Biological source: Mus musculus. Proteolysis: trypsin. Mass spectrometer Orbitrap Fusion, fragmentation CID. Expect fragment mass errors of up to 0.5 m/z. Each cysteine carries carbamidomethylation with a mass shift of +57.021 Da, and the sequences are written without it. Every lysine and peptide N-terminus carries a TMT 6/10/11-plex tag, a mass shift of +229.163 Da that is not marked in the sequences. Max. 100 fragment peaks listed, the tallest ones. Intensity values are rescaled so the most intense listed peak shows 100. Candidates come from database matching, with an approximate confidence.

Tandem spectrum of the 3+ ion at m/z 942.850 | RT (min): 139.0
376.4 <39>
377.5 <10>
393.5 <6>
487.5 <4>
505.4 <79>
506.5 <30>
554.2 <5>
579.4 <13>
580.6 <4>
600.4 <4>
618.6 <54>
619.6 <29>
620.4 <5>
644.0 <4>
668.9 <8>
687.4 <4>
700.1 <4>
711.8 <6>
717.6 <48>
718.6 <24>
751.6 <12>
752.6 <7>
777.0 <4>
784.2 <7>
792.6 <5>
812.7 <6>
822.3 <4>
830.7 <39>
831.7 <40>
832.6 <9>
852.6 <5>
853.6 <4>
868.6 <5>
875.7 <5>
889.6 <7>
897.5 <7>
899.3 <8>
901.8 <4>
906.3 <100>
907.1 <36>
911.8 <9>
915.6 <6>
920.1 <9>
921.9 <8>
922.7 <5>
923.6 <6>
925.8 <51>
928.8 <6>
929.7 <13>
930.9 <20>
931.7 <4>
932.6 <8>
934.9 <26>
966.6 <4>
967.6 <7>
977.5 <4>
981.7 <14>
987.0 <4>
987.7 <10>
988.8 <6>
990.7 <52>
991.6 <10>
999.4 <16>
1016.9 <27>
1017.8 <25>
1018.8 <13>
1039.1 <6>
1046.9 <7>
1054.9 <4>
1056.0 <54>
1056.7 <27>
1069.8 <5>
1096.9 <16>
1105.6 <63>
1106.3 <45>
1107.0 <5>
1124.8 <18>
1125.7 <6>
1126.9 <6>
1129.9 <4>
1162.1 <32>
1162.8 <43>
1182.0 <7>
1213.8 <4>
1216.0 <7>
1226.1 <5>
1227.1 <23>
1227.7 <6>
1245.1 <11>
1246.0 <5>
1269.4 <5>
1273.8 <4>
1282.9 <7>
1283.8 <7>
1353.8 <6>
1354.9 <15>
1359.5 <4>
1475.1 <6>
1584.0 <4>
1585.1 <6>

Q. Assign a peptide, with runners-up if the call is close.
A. YSVTATNSAGTATENLSVIVLEK [high, 99%]

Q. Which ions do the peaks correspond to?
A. y1+ (376.4), y1+ iso1 (377.5), b1+ (393.5), y2-H2O+ (487.5), y2+ (505.4), y2+ iso1 (506.5), b3+ (579.4), y3+ (618.6), y3+ iso1 (619.6), y4+ (717.6), y4+ iso1 (718.6), b5+ (751.6), b5+ iso1 (752.6), b14++ (792.6), y5-H2O+ (812.7), y5+ (830.7), b6+ (852.6), b16++ (906.3), y6-H2O+ (911.8), y6+ (929.7), b7+ (966.6), b18++ (999.4), y7+ (1016.9), b19++ (1056.0), b9+ or y20++ (1124.8), y8+ (1129.9), b21++ (1162.1), b11+ (1282.9), b11+ iso1 (1283.8), b12+ (1353.8), y10-H2O+ (1354.9), b14+ (1584.0)

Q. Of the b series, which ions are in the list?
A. b1, b3, b5, b6, b7, b11, b12, b14, b16, b18, b19 and b21.